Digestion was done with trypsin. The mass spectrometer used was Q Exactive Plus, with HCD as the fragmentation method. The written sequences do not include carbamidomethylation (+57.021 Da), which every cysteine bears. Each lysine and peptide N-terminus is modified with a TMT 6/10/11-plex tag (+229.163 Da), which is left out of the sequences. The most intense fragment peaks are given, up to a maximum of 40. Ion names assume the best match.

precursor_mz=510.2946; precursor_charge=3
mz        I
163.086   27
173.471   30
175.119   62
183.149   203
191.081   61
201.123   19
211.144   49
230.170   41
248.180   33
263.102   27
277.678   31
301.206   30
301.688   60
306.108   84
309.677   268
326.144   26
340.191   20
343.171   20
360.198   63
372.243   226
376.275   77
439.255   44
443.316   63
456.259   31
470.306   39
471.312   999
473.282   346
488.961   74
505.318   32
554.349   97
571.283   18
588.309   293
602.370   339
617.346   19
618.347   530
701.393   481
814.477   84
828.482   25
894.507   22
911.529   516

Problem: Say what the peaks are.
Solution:
471.31: b3
618.35: b4
911.53: y8
701.39: y6
473.28: y4
588.31: y5
372.24: b2
183.15: int(PL-CO)
554.35: b4-CH4SO
814.48: y7
488.96: prec-CH4SO+++
443.32: a3
360.20: y3
175.12: y1
211.14: int(PL)
439.26: int(PLLD)
230.17: tag ion
456.26: y4-NH3
301.21: b1
828.48: b6
894.51: y8-NH3
343.17: y3-NH3
571.28: y5-NH3

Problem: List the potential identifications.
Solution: AAVM(ox)PLLDLGQR (0.99)

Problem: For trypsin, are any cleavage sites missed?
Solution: No, none.

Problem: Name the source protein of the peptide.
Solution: Uncharacterized protein (CTHT_0052320, G0SDM6, Chaetomium thermophilum), residues 140 to 151.

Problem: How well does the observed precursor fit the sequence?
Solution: We calculate m/z 510.2955, so the error is -1.7 ppm.

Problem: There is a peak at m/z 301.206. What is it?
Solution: m/z 301.206 is assigned as b1, that is, the first residue (A), charge 1+.